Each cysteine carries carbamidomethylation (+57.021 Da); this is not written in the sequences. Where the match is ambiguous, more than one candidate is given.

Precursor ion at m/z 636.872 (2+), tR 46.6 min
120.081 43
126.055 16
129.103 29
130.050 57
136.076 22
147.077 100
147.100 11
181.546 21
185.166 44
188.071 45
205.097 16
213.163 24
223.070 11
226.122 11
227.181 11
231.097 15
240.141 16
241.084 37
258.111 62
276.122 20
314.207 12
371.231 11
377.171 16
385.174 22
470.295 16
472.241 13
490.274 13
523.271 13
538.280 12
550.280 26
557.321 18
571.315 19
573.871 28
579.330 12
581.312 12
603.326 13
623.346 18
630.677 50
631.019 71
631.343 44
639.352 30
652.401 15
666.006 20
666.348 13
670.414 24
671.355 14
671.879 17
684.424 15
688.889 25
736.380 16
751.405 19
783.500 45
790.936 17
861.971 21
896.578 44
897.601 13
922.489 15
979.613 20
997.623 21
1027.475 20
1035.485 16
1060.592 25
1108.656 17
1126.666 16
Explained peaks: 147.08 [y1], 258.11 [y2-H2O], 130.05 [y1-NH3], 783.50 [b7], 896.58 [b8], 185.17 [a2], 1060.59 [y9], 213.16 [b2], 670.41 [b6], 997.62 [b9], 979.61 [b9-H2O], 276.12 [y2], 571.32 [y10-H2O++], 557.32 [b5], 1108.66 [b10-H2O], 377.17 [y3], 1126.67 [b10], 470.30 [b4], 652.40 [b6-H2O], 231.10 [TE internal], 603.33 [y5], 472.24 [y4-H2O], 314.21 [a3]
Candidate: IVEKSILLTEQ [99%]
Calculated mass: 1271.7337 Da
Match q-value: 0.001
Source protein: Extracellular glycoprotein lacritin (LACRT, Q9GZZ8)
Location: 87-97
Protein's organism: Homo sapiens
Observed mass: 1271.729 Da
Stretches of unproven order: I1-V2, E3-K4

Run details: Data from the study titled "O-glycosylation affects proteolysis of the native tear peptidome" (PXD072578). Taxon: Homo sapiens. The peptides under study were measured in the absence of a protease digestion step. Note that the data were acquired on Orbitrap Eclipse with HCD fragmentation.